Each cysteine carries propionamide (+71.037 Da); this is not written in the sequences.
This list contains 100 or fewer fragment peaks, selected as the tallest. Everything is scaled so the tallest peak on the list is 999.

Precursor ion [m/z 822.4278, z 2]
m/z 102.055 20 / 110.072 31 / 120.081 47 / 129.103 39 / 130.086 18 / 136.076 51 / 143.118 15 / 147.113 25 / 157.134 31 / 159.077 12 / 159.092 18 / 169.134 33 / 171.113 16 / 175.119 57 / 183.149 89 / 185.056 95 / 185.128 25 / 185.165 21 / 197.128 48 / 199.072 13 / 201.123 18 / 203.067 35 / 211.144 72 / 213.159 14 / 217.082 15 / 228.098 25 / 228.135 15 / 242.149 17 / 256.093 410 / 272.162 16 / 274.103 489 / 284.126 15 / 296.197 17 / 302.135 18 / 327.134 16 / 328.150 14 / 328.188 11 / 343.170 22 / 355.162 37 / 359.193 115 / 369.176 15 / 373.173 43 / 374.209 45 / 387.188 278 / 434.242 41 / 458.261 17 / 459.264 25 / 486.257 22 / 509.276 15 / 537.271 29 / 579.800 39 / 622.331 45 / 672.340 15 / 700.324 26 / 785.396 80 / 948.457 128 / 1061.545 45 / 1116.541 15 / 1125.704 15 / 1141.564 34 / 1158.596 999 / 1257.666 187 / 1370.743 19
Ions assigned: 175.12 y1+; 459.26 y4+; 622.33 y5+; 785.40 y6+; 948.46 y7+; 1061.55 y8+; 1158.60 y9+; 579.80 y9++; 1257.67 y10+; 1370.74 y11+; 203.07 b2+; 274.10 b3+; 387.19 b4+; 486.26 b5+; 343.17 y3-NH3+; 1141.56 y9-NH3+; 185.06 b2-H2O+; 256.09 b3-H2O+; 369.18 b4-H2O+; 359.19 a4+; 458.26 a5+; 157.13 int(AI-CO); 159.08 int(SA); 169.13 int(VP-CO); 183.15 int(PL-CO); 185.13 int(AI); 185.17 int(IV-CO); 197.13 int(VP); 211.14 int(PL); 213.16 int(IV); 272.16 int(SAI); 327.13 int(YY); 374.21 int(PLY); 537.27 int(PLYY); 136.08 Imm-Y
Possible sequences:
1. DSAIVPLYYYVNAR 99%
Elemental formula: C77H114N18O22 | Theoretical neutral mass: 1642.8355 Da | Backbone bonds with an ion: 10 of 13 | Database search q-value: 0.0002

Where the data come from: Peptides were generated by digestion with trypsin. The spectra were recorded on Q Exactive.